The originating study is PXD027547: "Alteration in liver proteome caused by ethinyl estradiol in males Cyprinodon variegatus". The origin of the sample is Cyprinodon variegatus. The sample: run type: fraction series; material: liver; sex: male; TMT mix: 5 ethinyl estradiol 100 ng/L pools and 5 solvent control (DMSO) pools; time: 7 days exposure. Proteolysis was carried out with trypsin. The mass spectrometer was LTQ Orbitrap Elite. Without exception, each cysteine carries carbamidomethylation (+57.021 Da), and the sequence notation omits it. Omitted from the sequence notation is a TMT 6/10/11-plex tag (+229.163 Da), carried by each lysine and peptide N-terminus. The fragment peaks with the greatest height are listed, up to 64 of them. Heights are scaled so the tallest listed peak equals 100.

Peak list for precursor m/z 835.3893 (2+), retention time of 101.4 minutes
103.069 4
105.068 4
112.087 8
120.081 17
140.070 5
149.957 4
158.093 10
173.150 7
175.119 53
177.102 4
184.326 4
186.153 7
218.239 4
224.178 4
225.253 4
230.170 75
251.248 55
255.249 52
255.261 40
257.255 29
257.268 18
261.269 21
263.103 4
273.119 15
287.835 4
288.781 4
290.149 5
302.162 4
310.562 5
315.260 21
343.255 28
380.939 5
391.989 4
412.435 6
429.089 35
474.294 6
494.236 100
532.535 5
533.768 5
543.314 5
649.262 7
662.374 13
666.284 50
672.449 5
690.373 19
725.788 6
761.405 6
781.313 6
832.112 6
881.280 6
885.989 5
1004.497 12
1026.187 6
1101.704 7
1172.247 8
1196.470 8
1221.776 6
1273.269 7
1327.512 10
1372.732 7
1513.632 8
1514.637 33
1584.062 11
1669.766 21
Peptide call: LMSEAQDGN[Deamidated]GFDR
Chance of being right: 98%
PTMs: deamidation on N9
Elemental formula: C66[13C]4H109N18[15N]O26S
Calculated mass: 1668.7616 Da
Precursor mass error: +1.4 ppm
Intensity explained: 51%
Protein's organism: Cyprinodon variegatus
Neutral mass: 1668.764 Da
Matched peaks:
y1: 175.119
y2: 290.149
y4: 494.236
y6: 666.284
y7: 781.313
y11: 1196.470
y12: 1327.512
b1: 343.255
b2: 474.294
b4: 690.373
b5: 761.405
b7: 1004.497
y1-NH3: 158.093
y2-NH3: 273.119
y6-NH3: 649.262
b3-H2O: 543.314
a1: 315.260
a4: 662.374
prec: 1669.766
imm(R-NH3): 112.087
imm(F): 120.081
cleaved tag: 230.170